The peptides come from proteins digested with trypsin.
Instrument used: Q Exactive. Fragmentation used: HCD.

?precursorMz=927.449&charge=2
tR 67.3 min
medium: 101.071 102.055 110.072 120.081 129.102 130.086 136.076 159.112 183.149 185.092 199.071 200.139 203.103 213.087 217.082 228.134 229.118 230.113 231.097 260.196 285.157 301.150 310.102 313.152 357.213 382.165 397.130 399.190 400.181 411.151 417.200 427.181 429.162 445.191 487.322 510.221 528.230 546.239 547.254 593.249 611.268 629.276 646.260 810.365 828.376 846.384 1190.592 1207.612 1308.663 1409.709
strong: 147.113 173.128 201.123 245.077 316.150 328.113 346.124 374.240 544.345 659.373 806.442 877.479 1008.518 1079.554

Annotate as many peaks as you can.
101.071 immonium Q; 102.055 immonium E; 120.081 immonium F; 129.102 y1-H2O; 130.086 y1-NH3; 147.113 y1; 173.128 a2; 185.092 int(TT-H2O); 200.139 int(IN-CO); 201.123 b2; 203.103 int(TT); 213.087 int(ET-H2O); 217.082 int(DE-CO); 228.134 int(IN); 229.118 int(ID); 230.113 int(TQ); 231.097 int(ET); 245.077 int(DE); 260.196 y2; 285.157 int(GIN); 301.150 int(TQA); 316.150 b3; 328.113 int(DET-H2O); 346.124 int(DET); 357.213 y3-NH3; 374.240 y3; 400.181 int(DGIN); 417.200 a4; 427.181 b4-H2O; 445.191 b4; 487.322 y4; 528.230 b5-H2O; 544.345 y5; 546.239 b5; 629.276 b6-H2O; 659.373 y6; 806.442 y7; 828.376 b8-H2O; 846.384 b8; 877.479 y8; 1008.518 y9; 1079.554 y10; 1190.592 y11-NH3; 1207.612 y11; 1308.663 y12; 1409.709 y13

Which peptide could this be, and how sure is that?
SIDETTQAMAFDGINLK (prob. 0.99)

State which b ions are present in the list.
b2, b3, b4, b5 and b8.

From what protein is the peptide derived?
Splicing factor U2AF 50 kDa subunit (U2af50, Q24562), residues 148 to 164.

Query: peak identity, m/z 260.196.
The signal at m/z 260.196 is annotated y2: the last 2 residues (LK), charge 1+.

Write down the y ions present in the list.
y1, y2, y3, y4, y5, y6, y7, y8, y9, y10, y11, y12 and y13.